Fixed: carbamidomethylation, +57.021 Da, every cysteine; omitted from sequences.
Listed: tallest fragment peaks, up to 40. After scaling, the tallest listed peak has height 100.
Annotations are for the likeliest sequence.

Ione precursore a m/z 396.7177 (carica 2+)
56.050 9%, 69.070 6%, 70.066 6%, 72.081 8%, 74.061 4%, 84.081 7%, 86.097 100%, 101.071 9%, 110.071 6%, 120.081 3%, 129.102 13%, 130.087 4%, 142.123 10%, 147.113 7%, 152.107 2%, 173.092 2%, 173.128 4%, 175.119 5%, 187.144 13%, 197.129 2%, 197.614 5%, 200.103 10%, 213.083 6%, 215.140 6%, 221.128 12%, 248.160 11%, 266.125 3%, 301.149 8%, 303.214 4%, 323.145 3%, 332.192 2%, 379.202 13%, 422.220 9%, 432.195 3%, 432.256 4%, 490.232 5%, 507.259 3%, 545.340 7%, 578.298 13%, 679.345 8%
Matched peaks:
imm(L/I) 86.097
y1-H2O 129.102
a2 187.144
y3 379.202
y5 578.298
y2 248.160
internal AQ 200.103
imm(Q) 101.071
internal TAQ 301.149
y6 679.345
imm(K-NH3) 84.081
y1 147.113
b2 215.140
y4-NH3 490.232
imm(T) 74.061
y1-NH3 130.087
y4 507.259
internal TAQM 432.195
b2-H2O 197.129
internal TA 173.092
Peptide: ITAQMTK
Conf.: 0.99
Formula: C33H61N9O11S
Calculated monoisotopic mass: 791.4211 Da
Mass error: -0.4 ppm
Explained intensity: 68%
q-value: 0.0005
Source protein: VWFA domain-containing protein (DPMN_143807, A0A9D4JKC9)
Protein positions: 354-360
Neutral mass: 791.421 Da
Order not shown by the fragments: none

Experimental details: Taxonomy: Dreissena polymorpha. Protein cleavage by trypsin. The experiment used Q Exactive HF as its mass spectrometer.